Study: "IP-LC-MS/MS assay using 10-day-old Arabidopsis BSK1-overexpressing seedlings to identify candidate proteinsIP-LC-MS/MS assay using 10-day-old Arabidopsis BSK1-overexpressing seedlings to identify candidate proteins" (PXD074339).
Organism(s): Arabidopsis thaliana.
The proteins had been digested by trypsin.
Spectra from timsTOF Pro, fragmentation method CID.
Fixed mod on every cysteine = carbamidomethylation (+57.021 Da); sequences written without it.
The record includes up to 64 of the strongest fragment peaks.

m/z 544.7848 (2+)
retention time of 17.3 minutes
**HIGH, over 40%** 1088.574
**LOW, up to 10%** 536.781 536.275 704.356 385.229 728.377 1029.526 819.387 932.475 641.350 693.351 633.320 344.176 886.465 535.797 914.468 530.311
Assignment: RLDAGQSWR
Probability correct: 90%
Modifications: none | Chemical formula: C46H73N17O14 | Theoretical neutral mass: 1087.5523 Da | Error: +2.5 ppm | Share of listed intensity explained: 95% | Backbone bonds with an ion: 7 of 8 | Neutral mass: 1087.555 Da | Stretches of unproven order: G5-Q6
Fragment ions:
344.176  y_2-NH3
385.229  b_3
536.275  precursor-NH3 2+
536.781  precursor-NH3 2+ M+1
633.320  y_5
641.350  b_6
704.356  y_6
728.377  b_7
819.387  y_7
886.465  a_8
914.468  b_8
932.475  y_8
1088.574  precursor